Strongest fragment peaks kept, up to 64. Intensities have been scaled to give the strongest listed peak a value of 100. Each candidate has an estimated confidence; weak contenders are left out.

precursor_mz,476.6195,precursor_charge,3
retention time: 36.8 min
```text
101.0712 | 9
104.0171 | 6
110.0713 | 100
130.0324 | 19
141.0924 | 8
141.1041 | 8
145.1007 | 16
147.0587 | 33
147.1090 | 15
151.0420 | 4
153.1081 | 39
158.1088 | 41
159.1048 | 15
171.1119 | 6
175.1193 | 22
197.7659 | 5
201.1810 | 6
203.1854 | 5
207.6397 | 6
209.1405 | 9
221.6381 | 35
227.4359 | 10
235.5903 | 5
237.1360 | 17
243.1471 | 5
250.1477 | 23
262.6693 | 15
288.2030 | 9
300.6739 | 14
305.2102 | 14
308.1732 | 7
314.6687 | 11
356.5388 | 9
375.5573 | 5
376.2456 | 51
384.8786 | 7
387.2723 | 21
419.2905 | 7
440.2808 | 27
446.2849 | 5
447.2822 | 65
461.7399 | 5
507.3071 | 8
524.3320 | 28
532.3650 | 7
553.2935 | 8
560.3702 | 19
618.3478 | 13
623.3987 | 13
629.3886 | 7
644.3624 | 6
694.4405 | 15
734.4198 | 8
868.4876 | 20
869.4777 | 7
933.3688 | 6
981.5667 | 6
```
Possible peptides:
* [iTRAQ8plex]-AALC[Propionamide]AVHVIR | 90%
Modifications: an iTRAQ 8-plex tag on the N-terminus and propionamide on C4
Chemical formula: C56[13C]7H110N19[15N]O15S
Theoretical neutral mass: 1426.8385 Da
Share of listed intensity explained: 49%
Measured neutral mass: 1426.837 Da
Order not shown by the fragments: none
Peak annotations: y1 = 175.1193, y2 = 288.2030, y3 = 387.2723, y4 = 524.3320, y4(2+) = 262.6693, y5 = 623.3987, y6 = 694.4405, y7 = 868.4876, y8 = 981.5667, b1 = 376.2456, b2 = 447.2822, b3 = 560.3702, b4 = 734.4198, y4-NH3 = 507.3071, a2 = 419.2905, internal AV = 171.1119, internal VH-CO = 209.1405, internal VH = 237.1360, internal AVH = 308.1732, imm(H) = 110.0713

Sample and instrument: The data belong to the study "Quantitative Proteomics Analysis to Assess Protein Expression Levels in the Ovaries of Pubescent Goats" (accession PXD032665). Sample source (organism): Capra hircus. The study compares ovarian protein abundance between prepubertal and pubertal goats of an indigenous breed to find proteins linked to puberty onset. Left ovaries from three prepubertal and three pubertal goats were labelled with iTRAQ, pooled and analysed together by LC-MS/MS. Experimental condition: strain: Anhui white goat; material: ovary; itraq mix: prepubertal and pubertal ovaries. Proteins were cut into peptides with trypsin. Tandem mass spectra were obtained on Q Exactive HF.